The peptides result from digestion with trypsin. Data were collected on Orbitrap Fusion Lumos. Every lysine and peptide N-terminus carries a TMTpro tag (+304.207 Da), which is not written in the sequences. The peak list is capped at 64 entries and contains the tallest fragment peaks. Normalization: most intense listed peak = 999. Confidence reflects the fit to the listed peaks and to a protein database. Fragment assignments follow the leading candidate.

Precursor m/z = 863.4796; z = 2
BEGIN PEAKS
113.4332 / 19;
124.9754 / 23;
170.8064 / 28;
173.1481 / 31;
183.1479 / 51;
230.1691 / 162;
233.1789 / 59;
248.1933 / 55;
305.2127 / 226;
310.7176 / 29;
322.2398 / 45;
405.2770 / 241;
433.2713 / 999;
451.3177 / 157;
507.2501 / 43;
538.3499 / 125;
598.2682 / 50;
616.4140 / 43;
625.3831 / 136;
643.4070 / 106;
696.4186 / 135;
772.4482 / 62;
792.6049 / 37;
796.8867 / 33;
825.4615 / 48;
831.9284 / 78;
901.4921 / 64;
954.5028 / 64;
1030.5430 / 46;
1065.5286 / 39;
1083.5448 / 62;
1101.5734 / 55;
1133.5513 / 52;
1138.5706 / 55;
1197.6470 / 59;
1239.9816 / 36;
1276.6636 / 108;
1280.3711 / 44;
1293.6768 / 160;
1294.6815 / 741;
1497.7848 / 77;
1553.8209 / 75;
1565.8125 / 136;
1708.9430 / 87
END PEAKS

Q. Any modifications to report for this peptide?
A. No, nothing to report.

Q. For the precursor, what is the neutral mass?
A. (m/z − 1.00728) × 2 = 1724.945 Da.

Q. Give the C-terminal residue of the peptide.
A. That is lysine (K).

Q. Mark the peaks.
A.
305.21 whole tag
405.28 a1
433.27 b1
451.32 y1
538.35 y2
598.27 PIEEE internal
625.38 y3
643.41 b3
696.42 y4
772.45 b4
825.46 y5
901.49 b5
954.50 y6
1030.54 b6
1065.53 y7-H2O
1083.54 y7
1101.57 b7
1276.66 y9-NH3
1293.68 y9

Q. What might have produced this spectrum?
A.
#1 QPIEEEASSK | high

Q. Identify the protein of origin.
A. Splicing factor 3A subunit 1 (Sf3a1, Q8K4Z5), residues 21 to 30; the same sequence is also encoded elsewhere (other genes: 1).

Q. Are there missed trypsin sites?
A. No missed sites.

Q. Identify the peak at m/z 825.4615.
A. The identity of the m/z 825.4615 peak is y5: the last 5 residues (EASSK), charge 1+.

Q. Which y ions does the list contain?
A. y1, y2, y3, y4, y5, y6, y7 and y9.